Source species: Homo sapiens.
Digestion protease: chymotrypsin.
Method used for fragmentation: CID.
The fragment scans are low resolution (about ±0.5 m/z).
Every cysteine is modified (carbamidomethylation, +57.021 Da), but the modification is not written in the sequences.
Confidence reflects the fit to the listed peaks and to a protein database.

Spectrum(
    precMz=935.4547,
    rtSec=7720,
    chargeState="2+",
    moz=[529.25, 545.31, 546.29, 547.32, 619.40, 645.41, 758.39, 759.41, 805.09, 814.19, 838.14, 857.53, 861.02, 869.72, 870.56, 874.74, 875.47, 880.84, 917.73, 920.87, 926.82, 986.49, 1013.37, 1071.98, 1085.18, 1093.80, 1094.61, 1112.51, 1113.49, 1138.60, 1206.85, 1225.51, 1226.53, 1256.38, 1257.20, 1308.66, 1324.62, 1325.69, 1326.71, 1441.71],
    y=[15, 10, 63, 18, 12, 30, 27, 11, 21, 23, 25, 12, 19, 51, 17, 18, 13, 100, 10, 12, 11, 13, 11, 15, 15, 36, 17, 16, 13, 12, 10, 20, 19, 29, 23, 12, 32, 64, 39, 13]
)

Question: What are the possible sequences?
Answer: NEWDPLEEVIVGRAEN
Probability: 0.99

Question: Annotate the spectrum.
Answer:
y(12) 1325.69
y(5) 546.29
b(15)^2 or y(15)-H2O^2 869.72
y(12) iso1 1326.71
b(11) 1324.62
y(6) 645.41
y(7) 758.39
y(14)^2 814.19
b(14)^2 or y(14)-H2O^2 805.09
b(10) 1225.51
b(10) iso1 1226.53
y(5) iso1 547.32
b(9) 1112.51
y(5)-NH3 529.25
y(9) 986.49
b(9) iso1 1113.49
y(8) 857.53
y(12)-NH3 1308.66
y(7) iso1 759.41
b(8) 1013.37
b(4) 545.31

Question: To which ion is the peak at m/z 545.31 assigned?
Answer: m/z 545.31 is labelled b(4), which refers to the first 4 residues (NEWD), charge 1+.

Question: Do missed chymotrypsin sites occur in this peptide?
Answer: Yes: after W3 and L6 (2 in all).

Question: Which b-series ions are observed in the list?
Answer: b4, b8, b9, b10 and b11.

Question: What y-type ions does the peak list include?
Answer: y5, y6, y7, y8, y9, y12 and y14.